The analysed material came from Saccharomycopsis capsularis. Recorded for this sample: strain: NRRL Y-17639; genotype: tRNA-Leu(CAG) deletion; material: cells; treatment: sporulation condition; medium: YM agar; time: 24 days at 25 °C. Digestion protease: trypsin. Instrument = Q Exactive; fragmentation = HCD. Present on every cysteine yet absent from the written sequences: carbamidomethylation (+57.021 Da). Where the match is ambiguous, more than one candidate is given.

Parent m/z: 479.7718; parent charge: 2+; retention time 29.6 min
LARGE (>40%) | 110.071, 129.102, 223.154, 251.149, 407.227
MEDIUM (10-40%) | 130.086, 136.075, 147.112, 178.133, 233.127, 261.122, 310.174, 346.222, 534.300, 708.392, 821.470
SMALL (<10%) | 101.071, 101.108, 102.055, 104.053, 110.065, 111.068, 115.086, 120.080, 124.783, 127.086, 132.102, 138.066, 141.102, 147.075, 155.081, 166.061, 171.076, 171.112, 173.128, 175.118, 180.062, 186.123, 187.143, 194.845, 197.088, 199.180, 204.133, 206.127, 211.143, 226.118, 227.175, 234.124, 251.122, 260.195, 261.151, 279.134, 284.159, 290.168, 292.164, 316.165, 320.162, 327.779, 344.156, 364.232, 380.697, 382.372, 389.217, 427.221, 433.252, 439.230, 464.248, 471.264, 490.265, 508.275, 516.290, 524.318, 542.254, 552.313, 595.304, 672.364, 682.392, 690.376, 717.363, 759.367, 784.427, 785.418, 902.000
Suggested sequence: HILSTPYK, 0.99
Mods: none
Mass error: +0.7 ppm
Neutral mass: 957.529 Da
Annotation: 101.108 immonium K | 110.071 immonium H | 129.102 y1-H2O | 130.086 y1-NH3 | 136.075 immonium Y | 147.112 y1 | 199.180 int IL-CO | 223.154 a2 | 227.175 int IL | 233.127 int PY-CO | 251.149 b2 | 261.122 int PY | 292.164 y2-H2O | 310.174 y2 | 346.222 b3-H2O | 364.232 b3 | 389.217 y3-H2O | 407.227 y3 | 433.252 b4-H2O | 490.265 y4-H2O | 508.275 y4 | 524.318 a5 | 534.300 b5-H2O | 552.313 b5 | 595.304 y5 | 690.376 y6-H2O | 708.392 y6 | 821.470 y7